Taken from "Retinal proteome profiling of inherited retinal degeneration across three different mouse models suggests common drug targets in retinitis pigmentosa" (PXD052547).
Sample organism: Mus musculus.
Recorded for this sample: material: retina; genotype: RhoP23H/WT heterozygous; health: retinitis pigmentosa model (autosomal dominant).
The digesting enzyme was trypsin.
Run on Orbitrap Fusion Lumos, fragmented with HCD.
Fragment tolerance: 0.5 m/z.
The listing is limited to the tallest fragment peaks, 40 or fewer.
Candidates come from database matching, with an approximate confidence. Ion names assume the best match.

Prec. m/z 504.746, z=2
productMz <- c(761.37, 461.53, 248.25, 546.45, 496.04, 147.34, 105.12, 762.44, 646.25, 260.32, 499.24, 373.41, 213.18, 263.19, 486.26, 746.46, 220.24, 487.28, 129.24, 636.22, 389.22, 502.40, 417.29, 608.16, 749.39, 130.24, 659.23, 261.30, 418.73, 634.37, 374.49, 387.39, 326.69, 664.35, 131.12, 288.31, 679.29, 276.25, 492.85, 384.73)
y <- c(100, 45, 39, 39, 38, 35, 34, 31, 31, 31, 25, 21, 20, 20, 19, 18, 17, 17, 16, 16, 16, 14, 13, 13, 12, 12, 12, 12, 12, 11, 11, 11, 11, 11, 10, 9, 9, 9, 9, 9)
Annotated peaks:
ion	m/z
y1 +K	147.34
y2 +E	276.25
y6	664.35
b3 +EGT	288.31
b7	646.25
a3	260.32
prec-H2O++	496.04
Assignment: EGTGSITSEK (75%)
Observed mass: 1007.477 Da